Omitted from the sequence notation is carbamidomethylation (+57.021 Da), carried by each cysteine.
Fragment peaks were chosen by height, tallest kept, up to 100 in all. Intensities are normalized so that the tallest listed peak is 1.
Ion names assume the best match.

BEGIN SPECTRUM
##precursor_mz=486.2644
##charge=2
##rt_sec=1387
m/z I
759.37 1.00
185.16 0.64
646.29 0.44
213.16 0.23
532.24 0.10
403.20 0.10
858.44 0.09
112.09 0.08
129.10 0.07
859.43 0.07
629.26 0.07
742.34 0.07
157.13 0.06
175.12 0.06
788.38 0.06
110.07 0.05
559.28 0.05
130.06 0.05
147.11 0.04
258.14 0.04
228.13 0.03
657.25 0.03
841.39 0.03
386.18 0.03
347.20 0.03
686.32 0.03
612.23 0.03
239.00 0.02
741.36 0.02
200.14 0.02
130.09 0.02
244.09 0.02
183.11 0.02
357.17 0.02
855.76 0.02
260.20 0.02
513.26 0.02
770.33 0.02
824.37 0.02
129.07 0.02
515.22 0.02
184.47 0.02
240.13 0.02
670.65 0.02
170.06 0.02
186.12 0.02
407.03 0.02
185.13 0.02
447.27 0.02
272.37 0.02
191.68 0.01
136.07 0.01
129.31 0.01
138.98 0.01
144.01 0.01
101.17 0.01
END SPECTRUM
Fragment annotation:
112.09,immonium R-NH3
175.12,y1
185.16,a2
200.14,int(LN-CO)
213.16,b2
228.13,int(LN)
244.09,int(NE)
357.17,int(LNE)
386.18,y3-NH3
403.20,y3
515.22,y4-NH3
532.24,y4
629.26,y5-NH3
646.29,y5
741.36,y6-H2O
742.34,y6-NH3
759.37,y6
858.44,y7
Best hit: LVLNENNR, 0.99
Mods: none; Formula: C40H70N14O14; Protein match: DNA 3'-5' helicase (Fjoh_0699, A5FM41); Position in protein: 193-200; Taxon: Flavobacterium johnsoniae; Order taken from the database: none

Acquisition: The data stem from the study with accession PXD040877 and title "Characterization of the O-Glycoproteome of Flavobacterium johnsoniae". Derived from Flavobacterium johnsoniae UW101. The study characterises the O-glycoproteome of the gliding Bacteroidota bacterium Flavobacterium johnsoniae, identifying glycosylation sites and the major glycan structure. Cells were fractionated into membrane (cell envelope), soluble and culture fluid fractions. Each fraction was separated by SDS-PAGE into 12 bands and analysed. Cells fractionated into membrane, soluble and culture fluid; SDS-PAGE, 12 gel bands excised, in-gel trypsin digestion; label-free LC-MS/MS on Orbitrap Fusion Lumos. Conditions of this sample: strain: UW101; material: soluble fraction; extract: SDS-PAGE gel bands, trypsin digest. Enzymatic digestion was performed using trypsin. The instrument was Orbitrap Fusion Lumos.